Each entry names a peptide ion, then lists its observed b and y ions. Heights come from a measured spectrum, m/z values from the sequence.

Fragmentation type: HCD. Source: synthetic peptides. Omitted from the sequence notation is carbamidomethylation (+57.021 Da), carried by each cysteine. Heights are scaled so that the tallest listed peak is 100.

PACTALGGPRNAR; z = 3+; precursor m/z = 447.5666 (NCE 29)
169.097 : 19 "b(2)"
175.119 : 4 "y(1)"
329.128 : 6 "b(3)"
364.202 : 3 "y(7)²⁺"
420.744 : 4 "y(8)²⁺"
456.262 : 11 "y(9)²⁺"
501.213 : 2 "b(5)"
506.786 : 32 "y(10)²⁺"
586.801 : 100 "y(11)²⁺"
614.297 : 2 "b(6)"
622.320 : 94 "y(12)²⁺"

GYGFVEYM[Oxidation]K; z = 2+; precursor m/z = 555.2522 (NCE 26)
147.113 : 6 "y(1)"
221.092 : 37 "b(2)"
278.114 : 26 "b(3)"
294.148 : 7 "y(2)"
343.165 : 2 "y(5)²⁺"
416.699 : 3 "y(6)²⁺"
425.182 : 8 "b(4)"
445.210 : 3 "y(7)²⁺"
457.212 : 14 "y(3)"
524.250 : 3 "b(5)"
526.742 : 6 "y(8)²⁺"
586.254 : 30 "y(4)"
685.323 : 54 "y(5)"
832.391 : 17 "y(6)"
889.412 : 100 "y(7)"

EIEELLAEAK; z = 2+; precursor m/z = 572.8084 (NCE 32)
147.113 : 14 "y(1)"
218.150 : 59 "y(2)"
243.134 : 33 "b(2)"
266.160 : 2 "y(5)²⁺"
322.703 : 3 "y(6)²⁺"
347.193 : 31 "y(3)"
372.177 : 23 "b(3)"
418.230 : 100 "y(4)"
451.745 : 1 "y(8)²⁺"
501.219 : 5 "b(4)"
508.287 : 1 "y(9)²⁺"
531.314 : 87 "y(5)"
614.303 : 2 "b(5)"
644.398 : 60 "y(6)"
727.387 : 1 "b(6)"
773.440 : 46 "y(7)"
798.424 : 1 "b(7)"
902.483 : 75 "y(8)"
1015.567 : 2 "y(9)"

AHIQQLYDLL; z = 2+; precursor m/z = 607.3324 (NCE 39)
132.102 : 33 "y(1)"
209.103 : 99 "b(2)"
245.186 : 24 "y(2)"
289.656 : 11 "b(5)²⁺"
322.187 : 82 "b(3)"
450.246 : 59 "b(4)"
578.305 : 100 "b(5)"
691.389 : 59 "b(6)"
854.452 : 7 "b(7)"
969.479 : 33 "b(8)"

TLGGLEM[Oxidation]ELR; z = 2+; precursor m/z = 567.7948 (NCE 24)
175.119 : 4 "y(1)"
215.139 : 38 "b(2)"
272.160 : 5 "b(3)"
288.203 : 3 "y(2)"
329.182 : 3 "b(4)"
347.165 : 1 "y(5)²⁺"
403.707 : 2 "y(6)²⁺"
417.246 : 2 "y(3)"
432.218 : 1 "y(7)²⁺"
442.266 : 3 "b(5)"
460.729 : 21 "y(8)²⁺"
517.271 : 10 "y(9)²⁺"
564.281 : 5 "y(4)"
571.309 : 1 "b(6)"
693.324 : 15 "y(5)"
806.408 : 4 "y(6)"
847.387 : 1 "b(8)"
863.429 : 8 "y(7)"
920.451 : 100 "y(8)"
960.471 : 1 "b(9)"
1033.535 : 1 "y(9)"

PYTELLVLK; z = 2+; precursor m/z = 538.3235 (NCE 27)
147.113 : 14 "y(1)"
260.197 : 15 "y(2)"
261.123 : 42 "b(2)"
359.265 : 8 "y(3)"
362.171 : 9 "b(3)"
472.349 : 6 "y(4)"
489.797 : 2 "y(8)²⁺"
491.214 : 6 "b(4)"
585.433 : 8 "y(5)"
604.298 : 8 "b(5)"
714.476 : 12 "y(6)"
717.382 : 13 "b(6)"
815.524 : 100 "y(7)"
929.534 : 2 "b(8)"
978.587 : 46 "y(8)"

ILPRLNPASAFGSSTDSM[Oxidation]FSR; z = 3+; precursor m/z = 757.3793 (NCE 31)
175.119 : 17 "y(1)"
227.175 : 57 "b(2)"
262.151 : 10 "y(2)"
354.232 : 16 "b(6)²⁺"
402.758 : 19 "b(7)²⁺"
409.219 : 14 "y(3)"
430.184 : 4 "y(7)²⁺"
438.277 : 20 "b(8)²⁺"
481.793 : 26 "b(9)²⁺"
517.311 : 14 "b(10)²⁺"
556.255 : 8 "y(4)"
590.846 : 4 "b(11)²⁺"
619.261 : 7 "y(11)²⁺"
619.356 : 8 "b(12)²⁺"
643.287 : 41 "y(5)"
662.872 : 5 "b(13)²⁺"
707.456 : 66 "b(6)"
756.912 : 42 "b(15)²⁺"
758.314 : 45 "y(6)"
859.361 : 51 "y(7)"
875.546 : 29 "b(8)"
946.393 : 46 "y(8)"
962.578 : 30 "b(9)"
1022.481 : 26 "y(19)²⁺"
1033.426 : 19 "y(9)"
1033.615 : 100 "b(10)"
1090.447 : 97 "y(10)"
1180.684 : 15 "b(11)"
1308.552 : 7 "y(12)"
1395.584 : 12 "y(13)"

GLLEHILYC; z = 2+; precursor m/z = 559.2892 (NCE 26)
179.048 : 100 "y(1)"
342.112 : 50 "y(2)"
550.298 : 7 "b(5)"
663.382 : 25 "b(6)"
776.466 : 57 "b(7)"
939.530 : 46 "b(8)"
947.466 : 17 "y(7)"

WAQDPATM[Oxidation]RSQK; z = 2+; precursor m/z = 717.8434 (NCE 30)
258.124 : 29 "b(2)"
386.182 : 8 "b(3)"
467.742 : 39 "y(8)²⁺"
501.209 : 42 "b(4)"
589.285 : 22 "y(10)²⁺"
624.804 : 20 "y(11)²⁺"
837.425 : 7 "y(7)"
934.477 : 100 "y(8)"
1049.504 : 16 "y(9)"
1177.563 : 7 "y(10)"

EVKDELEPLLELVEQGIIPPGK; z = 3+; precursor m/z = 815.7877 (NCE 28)
147.113 : 2 "y(1)"
229.118 : 3 "b(2)"
301.187 : 10 "y(3)"
398.240 : 100 "y(4)"
511.324 : 5 "y(5)"
527.277 : 6 "b(9)²⁺"
583.819 : 2 "b(10)²⁺"
624.408 : 1 "y(6)"
640.366 : 1 "y(12)²⁺"
648.340 : 12 "b(11)²⁺"
681.429 : 9 "y(7)"
704.882 : 6 "b(12)²⁺"
714.367 : 3 "b(6)"
753.451 : 1 "y(14)²⁺"
754.416 : 3 "b(13)²⁺"
809.488 : 5 "y(8)"
818.938 : 2 "b(14)²⁺"
843.409 : 1 "b(7)"
882.967 : 2 "b(15)²⁺"
911.478 : 11 "b(16)²⁺"
938.531 : 9 "y(9)"
968.020 : 4 "b(17)²⁺"
1024.562 : 3 "b(18)²⁺"
1037.599 : 5 "y(10)"
1053.546 : 2 "b(9)"
1150.683 : 2 "y(11)"
1166.630 : 2 "b(10)"
1279.726 : 2 "y(12)"
1295.673 : 5 "b(11)"
1408.757 : 2 "b(12)"
1507.825 : 2 "b(13)"

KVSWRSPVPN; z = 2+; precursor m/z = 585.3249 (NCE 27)
133.061 : 2 "y(1)"
228.171 : 7 "b(2)"
230.114 : 100 "y(2)"
315.203 : 2 "b(3)"
329.182 : 1 "y(3)"
421.238 : 1 "b(7)²⁺"
426.235 : 1 "y(4)"
470.772 : 15 "b(8)²⁺"
513.267 : 1 "y(5)"
519.298 : 15 "b(9)²⁺"
657.383 : 2 "b(5)"
669.368 : 3 "y(6)"
744.415 : 2 "b(6)"
855.447 : 4 "y(7)"
940.536 : 74 "b(8)"
942.479 : 41 "y(8)"
1041.548 : 17 "y(9)"